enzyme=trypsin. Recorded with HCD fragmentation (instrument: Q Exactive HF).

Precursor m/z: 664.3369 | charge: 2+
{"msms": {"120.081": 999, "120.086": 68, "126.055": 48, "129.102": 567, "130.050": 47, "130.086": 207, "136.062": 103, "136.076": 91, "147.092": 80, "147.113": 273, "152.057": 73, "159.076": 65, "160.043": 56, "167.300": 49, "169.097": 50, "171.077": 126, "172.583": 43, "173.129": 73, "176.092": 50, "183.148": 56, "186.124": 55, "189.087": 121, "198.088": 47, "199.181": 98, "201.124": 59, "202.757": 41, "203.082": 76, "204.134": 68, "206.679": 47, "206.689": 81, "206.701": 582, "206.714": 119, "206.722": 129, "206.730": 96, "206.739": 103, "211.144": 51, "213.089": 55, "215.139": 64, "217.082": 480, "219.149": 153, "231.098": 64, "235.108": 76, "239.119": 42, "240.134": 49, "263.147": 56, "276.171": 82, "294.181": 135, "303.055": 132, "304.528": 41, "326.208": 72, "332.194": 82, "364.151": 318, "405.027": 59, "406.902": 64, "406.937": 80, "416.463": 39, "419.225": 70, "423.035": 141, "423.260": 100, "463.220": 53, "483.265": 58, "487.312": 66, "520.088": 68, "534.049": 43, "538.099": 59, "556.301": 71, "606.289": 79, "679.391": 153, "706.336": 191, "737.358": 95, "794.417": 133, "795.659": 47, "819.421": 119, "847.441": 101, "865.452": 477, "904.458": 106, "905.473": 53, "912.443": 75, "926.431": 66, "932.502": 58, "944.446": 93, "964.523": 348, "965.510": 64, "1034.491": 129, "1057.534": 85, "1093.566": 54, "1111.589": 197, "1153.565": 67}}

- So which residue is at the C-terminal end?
  Lysine, i.e. K.

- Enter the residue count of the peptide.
  A total of 12 residues.

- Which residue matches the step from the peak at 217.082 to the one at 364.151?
  Measured gap 147.069 versus residue mass 147.068: a match to phenylalanine (F).

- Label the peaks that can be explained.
  147.11 y1 +K; 294.18 y2 +F; 679.39 y6; 794.42 y7 +D; 865.45 y8 +A; 964.52 y9 +V; 1111.59 y10 +F; 556.30 y10++; 217.08 b2 +TD; 364.15 b3 +F; 463.22 b4 +V; 1034.49 b10; 129.10 y1-H2O; 130.09 y1-NH3; 276.17 y2-H2O; 847.44 y8-H2O; 189.09 a2; 159.08 internal GT; 120.08 F immonium

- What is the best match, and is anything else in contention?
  {"TDFVADRAGTFK": "near certain"}

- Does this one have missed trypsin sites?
  1 in total, after R7.

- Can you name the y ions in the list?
  y1, y2, y6, y7, y8, y9 and y10.

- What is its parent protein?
  Isocitrate dehydrogenase [NADP], mitochondrial (IDH2, P48735), residues 182 to 193.